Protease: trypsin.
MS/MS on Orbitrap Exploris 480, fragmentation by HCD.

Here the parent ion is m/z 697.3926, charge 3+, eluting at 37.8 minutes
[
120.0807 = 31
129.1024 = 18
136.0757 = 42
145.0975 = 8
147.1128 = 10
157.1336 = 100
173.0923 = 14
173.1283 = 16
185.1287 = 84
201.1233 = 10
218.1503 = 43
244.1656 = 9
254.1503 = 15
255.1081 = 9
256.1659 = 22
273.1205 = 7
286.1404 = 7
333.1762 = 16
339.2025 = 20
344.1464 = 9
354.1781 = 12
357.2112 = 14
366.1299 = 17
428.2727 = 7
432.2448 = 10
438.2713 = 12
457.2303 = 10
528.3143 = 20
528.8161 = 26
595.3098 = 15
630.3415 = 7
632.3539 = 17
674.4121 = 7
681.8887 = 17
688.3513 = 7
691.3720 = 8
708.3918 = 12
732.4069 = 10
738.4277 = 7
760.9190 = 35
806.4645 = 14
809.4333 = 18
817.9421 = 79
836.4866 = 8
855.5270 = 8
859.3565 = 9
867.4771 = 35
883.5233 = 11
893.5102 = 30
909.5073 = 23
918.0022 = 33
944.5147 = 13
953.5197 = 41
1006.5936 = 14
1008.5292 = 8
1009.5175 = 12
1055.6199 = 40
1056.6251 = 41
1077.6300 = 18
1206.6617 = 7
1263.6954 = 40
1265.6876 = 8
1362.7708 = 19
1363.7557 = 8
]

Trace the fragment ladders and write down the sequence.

Precursor neutral mass is 2089.156 Da (m/z 697.3926, charge state 3+).

y ladder as read from the C-terminus, with water plus a proton (19.018) as the base:
y1 147.1128: +128.0950 = K
y2 218.1503: +71.0375 = A
y3 333.1762: +115.0259 = D
y4 432.2448: +99.0686 = V
y5 595.3098: +163.0650 = Y
y6 708.3918: +113.0820 = L/I
y7 836.4866: +128.0948 = K
y8 893.5102: +57.0236 = G
y9 1006.5936: +113.0834 = L/I
y10 1077.6300: +71.0364 = A
y11 1206.6617: +129.0317 = E
y12 1263.6954: +57.0337 = G
y13 1362.7708: +99.0754 = V
What remains between the final y ion and the whole peptide (MH+)? 727.39 = a gap that this step does not resolve

b fragments, read from the N-terminus, starting with one proton (1.007):
b2 185.1287: +184.1214 = a gap that could be A + L/I
b3 256.1659: +71.0372 = A
b4 357.2112: +101.0453 = T

Joining the ladders at b 357.2112 and y 1362.7708: 371.19 = a gap that this step does not resolve

The steps fix [184.1214]AT[371.19]VGEALGKLYVDAK, where a mass stands for residues that they leave open. L stands for leucine or isoleucine, which have the same mass.

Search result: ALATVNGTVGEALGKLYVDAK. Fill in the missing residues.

AL accounts for the 184.1214 gap (calc. 184.121).
VNGT accounts for the 371.19 gap (calc. 371.180).
Whole peptide: calculated 2089.142 Da, measured 2089.156.

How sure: 0.99
Interpreted peaks: y1-H2O 129.1024; imm. Y 136.0757; int. AT-CO 145.0975; y1 147.1128; a2 157.1336; int. AT 173.0923; b2 185.1287; y2-NH3 201.1233; y2 218.1503; int. NGT-H2O 255.1081; b3 256.1659; int. NGT 273.1205; int. VGE 286.1404; y3 333.1762; b4-H2O 339.2025; b4 357.2112; y4 432.2448; b5-H2O 438.2713; y5 595.3098; y12(2+) 632.3539; y13(2+) 681.8887; y6 708.3918; y14(2+) 732.4069; y15(2+) 760.9190; y16-NH3(2+) 809.4333; y16(2+) 817.9421; y7 836.4866; y17(2+) 867.4771; y8 893.5102; y18(2+) 918.0022; y19-H2O(2+) 944.5147; y19(2+) 953.5197; y9 1006.5936; y10 1077.6300; y11 1206.6617; y12 1263.6954; y13 1362.7708